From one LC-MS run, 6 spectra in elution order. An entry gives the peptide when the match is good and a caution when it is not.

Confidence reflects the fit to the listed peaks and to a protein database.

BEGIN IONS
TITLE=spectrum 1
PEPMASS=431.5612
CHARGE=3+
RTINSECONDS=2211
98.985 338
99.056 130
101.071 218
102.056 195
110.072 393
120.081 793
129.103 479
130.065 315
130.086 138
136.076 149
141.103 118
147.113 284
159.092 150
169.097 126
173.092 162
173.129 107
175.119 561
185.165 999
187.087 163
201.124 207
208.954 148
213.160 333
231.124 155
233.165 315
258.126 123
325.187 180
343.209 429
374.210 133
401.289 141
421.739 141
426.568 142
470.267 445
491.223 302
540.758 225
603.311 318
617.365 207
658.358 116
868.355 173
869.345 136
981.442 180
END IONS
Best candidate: VLVLD(-18.01)DTNHER
Estimated confidence: 20%
Other contenders: VLVLDD(-18.01)TNHER, probability 15%; anything else, probability 65%
What each peak is (best match):
| m/z | ion |
|---|---|
| 175.119 | y1 +R |
| 868.355 | y7 |
| 981.442 | y8 +L |
| 491.223 | y8 2+ |
| 540.758 | y9 2+ +V |
| 213.160 | b2 +VL |
| 185.165 | a2 |
| 102.056 | immonium E |
| 110.072 | immonium H |

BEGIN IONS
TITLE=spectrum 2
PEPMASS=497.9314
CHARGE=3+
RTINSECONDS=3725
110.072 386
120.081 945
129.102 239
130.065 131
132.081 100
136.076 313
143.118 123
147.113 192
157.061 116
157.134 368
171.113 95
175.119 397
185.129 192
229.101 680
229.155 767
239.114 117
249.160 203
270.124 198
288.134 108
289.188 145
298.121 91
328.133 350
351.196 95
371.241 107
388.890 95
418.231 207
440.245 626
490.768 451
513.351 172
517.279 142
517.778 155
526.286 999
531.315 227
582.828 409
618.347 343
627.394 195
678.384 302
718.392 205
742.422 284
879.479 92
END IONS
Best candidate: C(+39.99)LALATHDNPLKR
Estimated confidence: 75%
Other contenders: anything else, probability 25%
What each peak is:
| m/z | ion |
|---|---|
| 175.119 | y1 +R |
| 513.351 | y4 +PLK |
| 627.394 | y5 +N |
| 742.422 | y6 +D |
| 879.479 | y7 +H |
| 440.245 | y7 2+ |
| 490.768 | y8 2+ +T |
| 526.286 | y9 2+ +A |
| 582.828 | y10 2+ +L |
| 388.890 | y10 3+ |
| 618.347 | y11 2+ +A |
| 328.133 | b3 +C(+39.99)LA |
| 517.279 | y9-H2O 2+ |
| 517.778 | y9-NH3 2+ |
| 229.101 | a2 |
| 157.134 | internal LA-CO |
| 185.129 | internal LA |
| 239.114 | internal TH |
| 110.072 | immonium H |

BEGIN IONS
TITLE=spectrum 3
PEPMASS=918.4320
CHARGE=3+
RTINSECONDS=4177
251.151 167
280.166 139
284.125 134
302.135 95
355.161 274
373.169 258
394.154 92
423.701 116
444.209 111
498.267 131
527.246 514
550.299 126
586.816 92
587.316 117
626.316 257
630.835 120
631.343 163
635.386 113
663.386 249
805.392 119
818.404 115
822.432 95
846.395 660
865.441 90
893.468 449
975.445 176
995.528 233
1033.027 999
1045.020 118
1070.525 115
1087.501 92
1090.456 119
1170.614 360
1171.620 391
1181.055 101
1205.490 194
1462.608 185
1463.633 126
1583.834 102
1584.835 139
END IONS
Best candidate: no confident match

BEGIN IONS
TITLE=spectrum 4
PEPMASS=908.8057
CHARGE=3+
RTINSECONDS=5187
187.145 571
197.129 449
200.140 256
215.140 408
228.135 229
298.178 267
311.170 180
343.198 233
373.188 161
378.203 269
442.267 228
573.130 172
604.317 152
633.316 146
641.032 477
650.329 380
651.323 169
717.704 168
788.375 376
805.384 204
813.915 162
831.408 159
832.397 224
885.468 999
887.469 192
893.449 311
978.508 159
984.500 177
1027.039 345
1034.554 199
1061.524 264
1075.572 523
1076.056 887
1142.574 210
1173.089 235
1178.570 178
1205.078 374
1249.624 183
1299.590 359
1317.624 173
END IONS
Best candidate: TLQVMPPPAPGPLLASWHGGTGTSPPR picked at isotope +2
Estimated confidence: 60%
Other contenders: anything else, probability 40%
What each peak is:
| m/z | ion |
|---|---|
| 978.508 | y20 2+ |
| 1027.039 | y21 2+ +P |
| 1075.572 | y22 2+ +P |
| 215.140 | b2 +TL |
| 343.198 | b3 +Q |
| 442.267 | b4 +V |
| 885.468 | y18-H2O 2+ |
| 197.129 | b2-H2O |
| 187.145 | a2 |

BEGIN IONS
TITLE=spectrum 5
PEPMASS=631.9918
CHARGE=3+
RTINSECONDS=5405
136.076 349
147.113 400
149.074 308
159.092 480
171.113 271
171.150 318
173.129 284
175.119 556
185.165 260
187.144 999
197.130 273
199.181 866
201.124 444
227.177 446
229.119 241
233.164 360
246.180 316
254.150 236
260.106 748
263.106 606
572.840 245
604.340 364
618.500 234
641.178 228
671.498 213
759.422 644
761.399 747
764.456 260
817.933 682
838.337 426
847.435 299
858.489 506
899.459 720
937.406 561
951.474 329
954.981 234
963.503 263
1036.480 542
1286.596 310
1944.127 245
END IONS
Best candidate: MQINAEEVVVGDLVEVK with a sodium ion in place of a proton (+21.982 Da); the site is not settled
Estimated confidence: 90%
Protein: Sodium/potassium-transporting ATPase subunit alpha-2 (Atp1a2, Q6PIE5)
Protein's organism: Mus musculus
What each peak is:
| m/z | ion |
|---|---|
| 147.113 | y1 +K |
| 246.180 | y2 +V |
| 759.422 | y7 |
| 858.489 | y8 +V |
| 604.340 | y11 2+ +E(+21.98)VV |
| 761.399 | y14 2+ +NAE |
| 817.933 | y15 2+ +I |
| 260.106 | b2 +MQ |
| 838.337 | b7 |
| 937.406 | b8 +V |
| 1036.480 | b9 +V |

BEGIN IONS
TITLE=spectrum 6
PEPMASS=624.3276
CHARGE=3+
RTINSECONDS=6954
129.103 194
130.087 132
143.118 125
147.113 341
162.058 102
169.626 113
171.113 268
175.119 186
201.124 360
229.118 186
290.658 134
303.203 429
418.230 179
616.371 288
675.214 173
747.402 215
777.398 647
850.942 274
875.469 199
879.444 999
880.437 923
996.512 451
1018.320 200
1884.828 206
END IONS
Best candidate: LGFSEVELVQMVVDGVK and a sodium ion in place of a proton (+21.982 Da), position not fixed by the fragments
Estimated confidence: 90%
Protein: Creatine kinase B-type (Ckb, Q04447)
Protein's organism: Mus musculus
What each peak is:
| m/z | ion |
|---|---|
| 147.113 | y1 +K |
| 303.203 | y3 +GV |
| 418.230 | y4 +D |
| 616.371 | y6 +VV |
| 747.402 | y7 +M |
| 875.469 | y8 +Q |
| 777.398 | y14 2+ |
| 850.942 | y15 2+ +F |
| 879.444 | y16 2+ +G |
| 171.113 | b2 +LG |
| 996.512 | b9 |
| 129.103 | y1-H2O |
| 130.087 | y1-NH3 |
| 143.118 | a2 |
| 201.124 | internal VE-CO |
| 229.118 | internal VE |

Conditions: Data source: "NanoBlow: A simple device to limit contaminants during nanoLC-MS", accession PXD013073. The specimen is from Mus musculus. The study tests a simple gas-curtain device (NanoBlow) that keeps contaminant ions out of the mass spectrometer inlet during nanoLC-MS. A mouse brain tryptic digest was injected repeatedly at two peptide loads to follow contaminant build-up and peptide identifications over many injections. Conditions of this sample: material: brain tryptic digest; dose: 100 ng peptide injected. Protein digestion was performed with trypsin. The instrument was Q Exactive, and the fragmentation method was HCD.